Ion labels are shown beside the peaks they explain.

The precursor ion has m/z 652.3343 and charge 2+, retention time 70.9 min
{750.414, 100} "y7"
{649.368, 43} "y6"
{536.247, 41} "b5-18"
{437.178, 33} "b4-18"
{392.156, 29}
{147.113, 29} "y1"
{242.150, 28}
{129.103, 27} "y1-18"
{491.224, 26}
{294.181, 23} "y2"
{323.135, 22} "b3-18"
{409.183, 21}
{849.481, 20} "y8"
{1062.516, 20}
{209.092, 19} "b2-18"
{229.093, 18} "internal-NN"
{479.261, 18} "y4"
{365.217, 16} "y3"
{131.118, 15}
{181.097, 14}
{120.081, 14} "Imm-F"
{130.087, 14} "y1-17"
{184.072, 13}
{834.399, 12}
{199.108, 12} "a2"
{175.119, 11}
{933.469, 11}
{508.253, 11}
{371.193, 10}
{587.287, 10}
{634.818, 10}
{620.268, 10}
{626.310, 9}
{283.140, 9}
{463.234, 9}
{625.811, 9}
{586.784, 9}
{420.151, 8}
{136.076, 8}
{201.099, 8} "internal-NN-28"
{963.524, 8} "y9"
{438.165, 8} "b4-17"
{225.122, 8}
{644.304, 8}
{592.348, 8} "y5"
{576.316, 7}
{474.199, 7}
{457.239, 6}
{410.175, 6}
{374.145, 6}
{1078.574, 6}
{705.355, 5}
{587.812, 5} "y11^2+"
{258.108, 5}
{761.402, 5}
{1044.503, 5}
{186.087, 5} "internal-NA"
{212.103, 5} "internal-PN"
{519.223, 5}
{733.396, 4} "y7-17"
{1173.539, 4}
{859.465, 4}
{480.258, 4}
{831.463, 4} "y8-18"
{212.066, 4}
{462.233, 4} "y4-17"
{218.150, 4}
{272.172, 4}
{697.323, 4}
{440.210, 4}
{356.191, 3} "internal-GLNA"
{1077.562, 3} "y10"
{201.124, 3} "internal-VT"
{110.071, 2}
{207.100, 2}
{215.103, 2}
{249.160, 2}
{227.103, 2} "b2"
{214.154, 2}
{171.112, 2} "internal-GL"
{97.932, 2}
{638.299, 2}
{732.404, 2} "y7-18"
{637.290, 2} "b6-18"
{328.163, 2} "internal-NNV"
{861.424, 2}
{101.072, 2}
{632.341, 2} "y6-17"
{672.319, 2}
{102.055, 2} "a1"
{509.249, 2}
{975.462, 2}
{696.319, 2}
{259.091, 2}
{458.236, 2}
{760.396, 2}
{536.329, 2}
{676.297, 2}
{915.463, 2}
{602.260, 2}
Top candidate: EPNNVTGLNAFK (99%)
Theoretical neutral mass: 1302.6568 Da
Backbone bonds with an ion: 11 of 11
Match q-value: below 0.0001
Measured neutral mass: 1302.654 Da

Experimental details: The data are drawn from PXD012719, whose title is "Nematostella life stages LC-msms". The sample comes from Nematostella vectensis. Digestion enzyme: trypsin. MS instrument: Q Exactive | fragmentation: HCD.